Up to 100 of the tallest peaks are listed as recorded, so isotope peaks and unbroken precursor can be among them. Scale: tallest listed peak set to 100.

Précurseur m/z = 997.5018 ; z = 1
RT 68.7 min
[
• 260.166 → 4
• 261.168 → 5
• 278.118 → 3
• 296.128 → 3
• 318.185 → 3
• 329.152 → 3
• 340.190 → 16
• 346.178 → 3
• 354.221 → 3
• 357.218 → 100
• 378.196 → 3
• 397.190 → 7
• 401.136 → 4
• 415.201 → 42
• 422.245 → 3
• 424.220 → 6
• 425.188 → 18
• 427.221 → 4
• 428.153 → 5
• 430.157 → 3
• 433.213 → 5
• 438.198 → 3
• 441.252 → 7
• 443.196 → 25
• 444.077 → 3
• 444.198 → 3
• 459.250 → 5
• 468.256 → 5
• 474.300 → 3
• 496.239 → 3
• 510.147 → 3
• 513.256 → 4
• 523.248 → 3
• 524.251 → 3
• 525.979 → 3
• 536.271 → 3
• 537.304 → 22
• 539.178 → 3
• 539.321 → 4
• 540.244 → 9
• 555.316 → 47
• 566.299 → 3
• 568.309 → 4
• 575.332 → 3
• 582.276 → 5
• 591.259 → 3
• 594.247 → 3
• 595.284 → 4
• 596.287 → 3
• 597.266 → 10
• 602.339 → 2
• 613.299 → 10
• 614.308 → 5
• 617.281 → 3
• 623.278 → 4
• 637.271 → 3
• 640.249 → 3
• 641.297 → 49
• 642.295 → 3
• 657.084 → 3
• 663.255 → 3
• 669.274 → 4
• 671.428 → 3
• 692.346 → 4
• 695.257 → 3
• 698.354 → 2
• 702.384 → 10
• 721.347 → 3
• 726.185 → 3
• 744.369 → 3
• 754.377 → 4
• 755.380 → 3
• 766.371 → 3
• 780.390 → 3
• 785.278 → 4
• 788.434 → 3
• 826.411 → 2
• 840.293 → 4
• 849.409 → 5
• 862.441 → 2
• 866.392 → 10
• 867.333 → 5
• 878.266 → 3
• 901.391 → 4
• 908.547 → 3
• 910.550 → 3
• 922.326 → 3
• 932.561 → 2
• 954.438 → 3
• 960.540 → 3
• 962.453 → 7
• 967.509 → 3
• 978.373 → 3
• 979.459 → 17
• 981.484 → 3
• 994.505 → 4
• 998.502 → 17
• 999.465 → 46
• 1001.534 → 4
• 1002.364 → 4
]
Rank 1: [-17.0265]-QPSFPTPQL (confidence 99%)
Formula: C47H68N10O14 | Theoretical neutral mass: 996.4916 Da | Backbone bonds with an ion: 6 of 8 | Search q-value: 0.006 | Protein: Bromo adjacent homology domain-containing 1 protein (BAHD1, Q8TBE0) | Residues: 344-352 | Taxon: Homo sapiens | Order not shown by the fragments: Q1-S3
Marked peaks:
* 357.22 = y3
* 641.30 = b6
* 555.32 = y5
* 415.20 = a4
* 443.20 = b4
* 537.30 = y5-H2O
* 425.19 = b4-H2O
* 979.46 = p-H2O
* 702.38 = y6
* 613.30 = a6
* 866.39 = b8
* 540.24 = b5
* 441.25 = y4-NH3
* 424.22 = internal PTPQ
* 849.41 = b8-NH3
* 433.21 = internal SFPT
* 614.31 = a6 isotope
* 623.28 = b6-H2O
* 260.17 = y2
* 642.30 = b6 isotope
* 444.20 = b4 isotope
* 346.18 = internal FPT
* 296.13 = b3
* 721.35 = b7-NH3

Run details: The sample was prepared from Homo sapiens. Conditions of this sample: material: pancreatic islets; clinical group: non-diabetic donor; treatment: none (untreated); extract: HLA class I-bound peptides (W6/32 immunoprecipitation). Proteolytic digestion was not part of the sample preparation. The spectra were recorded on timsTOF SCP.